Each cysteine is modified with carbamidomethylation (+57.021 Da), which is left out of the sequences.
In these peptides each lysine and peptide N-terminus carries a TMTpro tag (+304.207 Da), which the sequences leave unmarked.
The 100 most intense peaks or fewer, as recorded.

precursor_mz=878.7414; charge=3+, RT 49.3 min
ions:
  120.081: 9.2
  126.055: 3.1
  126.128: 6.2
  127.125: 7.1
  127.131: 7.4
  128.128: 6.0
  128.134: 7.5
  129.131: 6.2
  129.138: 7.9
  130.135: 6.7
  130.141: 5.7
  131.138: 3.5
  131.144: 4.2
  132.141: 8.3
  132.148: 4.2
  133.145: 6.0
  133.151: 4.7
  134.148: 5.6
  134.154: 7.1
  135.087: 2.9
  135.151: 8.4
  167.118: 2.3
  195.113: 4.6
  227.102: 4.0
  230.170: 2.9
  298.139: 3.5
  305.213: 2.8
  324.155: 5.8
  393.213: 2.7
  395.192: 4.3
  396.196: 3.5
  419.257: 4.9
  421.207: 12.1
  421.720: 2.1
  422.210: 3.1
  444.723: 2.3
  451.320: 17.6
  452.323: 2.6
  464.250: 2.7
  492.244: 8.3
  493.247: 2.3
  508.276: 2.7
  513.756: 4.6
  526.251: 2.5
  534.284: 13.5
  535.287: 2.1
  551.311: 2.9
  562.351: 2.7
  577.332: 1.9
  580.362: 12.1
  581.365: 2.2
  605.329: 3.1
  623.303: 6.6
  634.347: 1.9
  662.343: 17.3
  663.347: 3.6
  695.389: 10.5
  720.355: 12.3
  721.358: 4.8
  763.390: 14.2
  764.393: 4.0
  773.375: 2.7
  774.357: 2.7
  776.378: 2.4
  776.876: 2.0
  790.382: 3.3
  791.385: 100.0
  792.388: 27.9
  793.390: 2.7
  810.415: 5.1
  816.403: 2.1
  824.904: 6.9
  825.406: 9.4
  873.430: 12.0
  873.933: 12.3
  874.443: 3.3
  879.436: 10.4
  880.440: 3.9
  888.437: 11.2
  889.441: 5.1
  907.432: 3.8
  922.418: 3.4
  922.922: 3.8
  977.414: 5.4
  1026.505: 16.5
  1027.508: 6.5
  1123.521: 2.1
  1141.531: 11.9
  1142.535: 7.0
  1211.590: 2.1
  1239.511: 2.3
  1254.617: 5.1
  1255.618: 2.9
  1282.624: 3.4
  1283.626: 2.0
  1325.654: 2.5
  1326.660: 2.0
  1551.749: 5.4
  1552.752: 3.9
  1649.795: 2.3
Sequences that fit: {"NDQEPPPEALDFS(ph)DDEK": "99%"}
PTMs: phosphorylation on S13
Chemical formula: C98[13C]14H171N22[15N]4O44P
Calculated mass: 2633.2031 Da
Error: -0.3 ppm
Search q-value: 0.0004
From protein: H/ACA ribonucleoprotein complex non-core subunit NAF1 (NAF1, Q96HR8)
Residues: 303-319
Organism: Homo sapiens
Residues whose order the peaks leave open: P6-E8, D11-F12
Peak assignments:
451.320 → y1
580.362 → y2
695.389 → y3
810.415 → y4
977.414 → y5
1239.511 → y7
922.418 → y13^2+
419.257 → b1
534.284 → b2
662.343 → b3
791.385 → b4
888.437 → b5
1211.590 → b8
1282.624 → b9
562.351 → y2-H2O
1026.505 → y6-H3PO4
513.756 → y6-H3PO4^2+
1141.531 → y7-H3PO4
1254.617 → y8-H3PO4
1325.654 → y9-H3PO4
1551.749 → y11-H3PO4
776.378 → y11-H3PO4^2+
824.904 → y12-H3PO4^2+
873.430 → y13-H3PO4^2+
773.375 → b4-H2O
774.357 → b4-NH3
634.347 → a3
763.390 → a4
167.118 → internal-PP-CO
195.113 → internal-PP
227.102 → internal-EP
298.139 → internal-PEA
324.155 → internal-EPP
395.192 → internal-PPEA
421.207 → internal-EPPP
492.244 → internal-PPPEA
508.276 → internal-PPEAL
526.251 → internal-PEALD
605.329 → internal-PPPEAL
623.303 → internal-PPEALD
120.081 → imm F
305.213 → tag ion
126.128 → reporter ion
127.125 → reporter ion
127.131 → reporter ion
128.128 → reporter ion
128.134 → reporter ion
129.131 → reporter ion
129.138 → reporter ion
130.135 → reporter ion
130.141 → reporter ion
131.138 → reporter ion
131.144 → reporter ion
132.141 → reporter ion
132.148 → reporter ion
133.145 → reporter ion
133.151 → reporter ion
134.148 → reporter ion
134.154 → reporter ion
135.151 → reporter ion
422.210 → internal-EPPP iso1
452.323 → y1 iso1
493.247 → internal-PPPEA iso1
535.287 → b2 iso1
581.365 → y2 iso1
663.347 → b3 iso1
764.393 → a4 iso1
776.876 → y11-H3PO4^2+ iso1
792.388 → b4 iso1
793.390 → b4 iso2
825.406 → y12-H3PO4^2+ iso1
873.933 → y13-H3PO4^2+ iso1
874.443 → y13-H3PO4^2+ iso2
889.441 → b5 iso1
922.922 → y13^2+ iso1
1027.508 → y6-H3PO4 iso1
1142.535 → y7-H3PO4 iso1
1255.618 → y8-H3PO4 iso1
1283.626 → b9 iso1
1326.660 → y9-H3PO4 iso1
1552.752 → y11-H3PO4 iso1

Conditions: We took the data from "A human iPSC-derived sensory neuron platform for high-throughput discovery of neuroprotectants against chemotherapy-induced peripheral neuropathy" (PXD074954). In terms of species, the sample is from Homo sapiens. Experimental condition: run type: fraction series; extract: Fe-NTA phosphopeptide enrichment; fraction: 17. Protease used: trypsin. Mass spectrometer Orbitrap Ascend, fragmentation HCD.